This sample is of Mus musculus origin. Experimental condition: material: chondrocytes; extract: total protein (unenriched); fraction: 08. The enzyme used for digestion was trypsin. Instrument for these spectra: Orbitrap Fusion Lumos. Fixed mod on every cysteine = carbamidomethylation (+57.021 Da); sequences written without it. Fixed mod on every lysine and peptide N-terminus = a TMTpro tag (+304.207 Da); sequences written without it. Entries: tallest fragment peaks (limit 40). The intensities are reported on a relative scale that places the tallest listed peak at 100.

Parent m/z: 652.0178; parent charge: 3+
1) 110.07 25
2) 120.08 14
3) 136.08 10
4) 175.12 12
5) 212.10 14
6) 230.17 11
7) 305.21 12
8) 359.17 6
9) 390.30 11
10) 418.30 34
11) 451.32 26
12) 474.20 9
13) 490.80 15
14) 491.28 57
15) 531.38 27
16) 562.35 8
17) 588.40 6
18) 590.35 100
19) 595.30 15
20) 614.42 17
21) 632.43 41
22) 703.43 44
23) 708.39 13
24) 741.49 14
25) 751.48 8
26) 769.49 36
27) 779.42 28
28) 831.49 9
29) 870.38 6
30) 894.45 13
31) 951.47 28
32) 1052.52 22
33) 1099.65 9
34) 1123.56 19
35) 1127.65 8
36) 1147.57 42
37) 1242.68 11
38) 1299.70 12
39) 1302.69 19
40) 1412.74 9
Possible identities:
1) ADVIQATGDAICIFR, 99%
Modified residues: only the fixed ones | Elemental formula: C79[13C]7H141N21[15N]2O26S | Monoisotopic mass: 1953.0314 Da | Error: +0.1 ppm | Matched intensity: 48% | Cleavages seen: 11 of 14 | Protein's organism: Mus musculus | Measured neutral mass: 1953.032 Da | Residues the ladder does not order: A1-D2, C12-F14
Marked peaks: 120.08 (immonium F), 175.12 (y1), 305.21 (cleaved tag), 491.28 (b2), 562.35 (a3), 590.35 (b3), 595.30 (y4), 703.43 (b4), 708.39 (y5), 779.42 (y6), 831.49 (b5), 894.45 (y7), 951.47 (y8), 1052.52 (y9), 1123.56 (y10)